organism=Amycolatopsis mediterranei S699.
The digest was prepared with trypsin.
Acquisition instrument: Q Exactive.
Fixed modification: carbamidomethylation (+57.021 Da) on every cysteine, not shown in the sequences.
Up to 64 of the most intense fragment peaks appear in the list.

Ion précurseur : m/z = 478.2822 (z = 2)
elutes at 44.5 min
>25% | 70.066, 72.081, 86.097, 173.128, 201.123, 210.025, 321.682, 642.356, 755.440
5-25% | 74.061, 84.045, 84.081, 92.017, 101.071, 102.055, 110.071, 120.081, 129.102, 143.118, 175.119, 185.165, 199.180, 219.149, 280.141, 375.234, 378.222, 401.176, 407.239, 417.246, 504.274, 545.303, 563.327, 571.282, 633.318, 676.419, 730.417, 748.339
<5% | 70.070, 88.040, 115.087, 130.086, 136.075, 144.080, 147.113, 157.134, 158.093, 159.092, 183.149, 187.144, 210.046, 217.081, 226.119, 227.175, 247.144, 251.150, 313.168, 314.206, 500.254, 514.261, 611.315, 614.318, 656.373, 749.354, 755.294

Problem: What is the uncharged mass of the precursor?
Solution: 954.550 Da, i.e. (m/z − 1.00728) × 2.

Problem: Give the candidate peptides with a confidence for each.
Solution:
1. TVLPQLER (prob. 99%)

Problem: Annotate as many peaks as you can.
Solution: imm P 70.066, imm V 72.081, a1 74.061, imm E-H2O 84.045, imm L/I 86.097, imm Q 101.071, imm E 102.055, y1-NH3 158.093, a2 173.128, y1 175.119, b2 201.123, PQ internal 226.119, y5-NH3^2 313.168, b3 314.206, y5^2 321.682, y6^2 378.222, y3 417.246, y4 545.303, y5 642.356, y6 755.440

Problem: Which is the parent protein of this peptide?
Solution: Magnesium chelatase subunit ChlI (RAM_25115, A0A9R0NZH4), residues 53 to 60.

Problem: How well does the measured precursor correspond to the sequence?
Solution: Compared with the calculated m/z (478.2822), the error amounts to 0.0 ppm.